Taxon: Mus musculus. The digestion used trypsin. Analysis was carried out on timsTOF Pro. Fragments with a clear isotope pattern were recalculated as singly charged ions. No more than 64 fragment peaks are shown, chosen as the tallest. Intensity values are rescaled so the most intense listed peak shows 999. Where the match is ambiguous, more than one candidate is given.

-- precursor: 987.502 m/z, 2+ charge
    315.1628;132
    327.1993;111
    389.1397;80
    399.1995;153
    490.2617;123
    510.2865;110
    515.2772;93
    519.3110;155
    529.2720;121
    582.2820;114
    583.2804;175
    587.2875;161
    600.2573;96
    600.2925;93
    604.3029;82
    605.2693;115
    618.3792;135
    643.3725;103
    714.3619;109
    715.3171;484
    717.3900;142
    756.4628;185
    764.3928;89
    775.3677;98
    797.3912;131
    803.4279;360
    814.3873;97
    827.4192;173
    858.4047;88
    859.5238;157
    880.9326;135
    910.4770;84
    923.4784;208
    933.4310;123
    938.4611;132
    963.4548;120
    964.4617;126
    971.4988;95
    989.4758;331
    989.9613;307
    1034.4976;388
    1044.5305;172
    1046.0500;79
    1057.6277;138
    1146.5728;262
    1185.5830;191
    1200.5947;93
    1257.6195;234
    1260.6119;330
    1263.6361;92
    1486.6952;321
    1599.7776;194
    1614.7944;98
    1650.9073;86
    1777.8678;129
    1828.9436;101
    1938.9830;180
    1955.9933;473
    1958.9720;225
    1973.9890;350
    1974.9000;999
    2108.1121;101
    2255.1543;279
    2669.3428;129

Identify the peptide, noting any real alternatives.
QSVIGDINIAC(cam)PAM(ox)LDLK, confident

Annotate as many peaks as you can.
1034.50 -> y9+, 803.43 -> y7+, 1973.99 -> parent+, 1486.70 -> b14+, 923.48 -> y17++, 1599.78 -> b15+, 827.42 -> b8+, 315.16 -> b3+, 964.46 -> y8+ isotope, 963.45 -> y8+, 582.28 -> b6-H2O+, 600.29 -> b6+

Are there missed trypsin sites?
No site was missed.

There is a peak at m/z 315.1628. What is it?
The peak at m/z 315.1628 is assigned to b3+, which represents the first 3 residues (QSV), charge 1+.

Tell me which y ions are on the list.
y7, y8, y9 and y17.

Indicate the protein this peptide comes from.
Acyl-CoA-binding domain-containing protein 7 (Acbd7, Q9D258), residues 35 to 52.